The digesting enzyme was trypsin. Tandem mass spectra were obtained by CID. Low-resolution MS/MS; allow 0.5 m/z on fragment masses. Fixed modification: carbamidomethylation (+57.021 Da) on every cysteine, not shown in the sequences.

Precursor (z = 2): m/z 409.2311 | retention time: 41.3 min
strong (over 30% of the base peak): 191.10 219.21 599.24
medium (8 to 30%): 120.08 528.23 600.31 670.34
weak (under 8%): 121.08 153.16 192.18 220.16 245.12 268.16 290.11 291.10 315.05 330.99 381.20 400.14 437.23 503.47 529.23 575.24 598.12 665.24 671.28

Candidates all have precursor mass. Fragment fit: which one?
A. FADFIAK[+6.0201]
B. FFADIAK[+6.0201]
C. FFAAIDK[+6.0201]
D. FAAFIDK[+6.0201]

The answer is D.

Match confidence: firm
Peak labels:
- y1, 153.16
- a2, 191.10
- b2, 219.21
- y2, 268.16
- b3, 290.11
- y3, 381.20
- precursor-H2O++, 400.14
- b4, 437.23
- y4, 528.23
- y4 iso1, 529.23
- y5, 599.24
- y5 iso1, 600.31
- b6, 665.24
- y6, 670.34
- y6 iso1, 671.28